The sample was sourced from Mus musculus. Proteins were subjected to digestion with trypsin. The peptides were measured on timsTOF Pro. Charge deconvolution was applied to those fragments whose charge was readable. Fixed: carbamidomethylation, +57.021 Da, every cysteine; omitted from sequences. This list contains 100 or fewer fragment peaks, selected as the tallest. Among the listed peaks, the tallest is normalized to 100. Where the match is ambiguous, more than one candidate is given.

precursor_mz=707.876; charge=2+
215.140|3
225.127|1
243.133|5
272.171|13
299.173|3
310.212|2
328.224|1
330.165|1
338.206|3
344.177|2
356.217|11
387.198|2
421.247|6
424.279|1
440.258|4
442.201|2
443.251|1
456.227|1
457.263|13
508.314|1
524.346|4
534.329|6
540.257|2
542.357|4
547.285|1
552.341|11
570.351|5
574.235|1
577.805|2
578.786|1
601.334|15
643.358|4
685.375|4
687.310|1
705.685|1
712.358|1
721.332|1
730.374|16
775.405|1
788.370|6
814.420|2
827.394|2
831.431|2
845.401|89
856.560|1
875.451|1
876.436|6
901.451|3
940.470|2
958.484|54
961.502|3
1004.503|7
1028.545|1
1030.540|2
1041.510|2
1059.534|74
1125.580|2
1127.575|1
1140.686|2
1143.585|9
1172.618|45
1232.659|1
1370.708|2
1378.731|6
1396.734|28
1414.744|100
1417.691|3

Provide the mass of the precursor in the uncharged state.
1413.737 Da, i.e. (m/z − 1.00728) × 2.

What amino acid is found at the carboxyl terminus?
R, that is, arginine.

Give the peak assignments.
215.14,a2
225.13,b2-18
243.13,b2
272.17,y2
328.22,a3
330.17,K[hydroxyisobutyryl]D internal
338.21,b3-18
356.22,b3
387.20,y3
443.25,LTLD internal
457.26,b4
542.36,a5
552.34,b5-18
570.35,b5
574.24,DEK[hydroxyisobutyryl]D internal
577.81,y9-18(2+)
601.33,y4
643.36,y10(2+)
685.38,b6
712.36,y5-18
730.37,y5
814.42,b7
827.39,y6-18
845.40,y6
940.47,y7-18
958.48,y7
1028.55,b8
1041.51,y8-18
1059.53,y8
1125.58,b9-18
1143.59,b9
1172.62,y9
1414.74,precursor

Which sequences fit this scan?
ELLTLDEK[hydroxyisobutyryl]DPR
Posterior probability: 90%

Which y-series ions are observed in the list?
y2, y3, y4, y5, y6, y7, y8, y9 and y10.

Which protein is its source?
Small ribosomal subunit protein uS4 (Rps9, Q6ZWN5), residues 59 to 69.

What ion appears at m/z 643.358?
m/z 643.358 is assigned as y10(2+), that is, the last 10 residues (LLTLDEKDPR), charge 2+.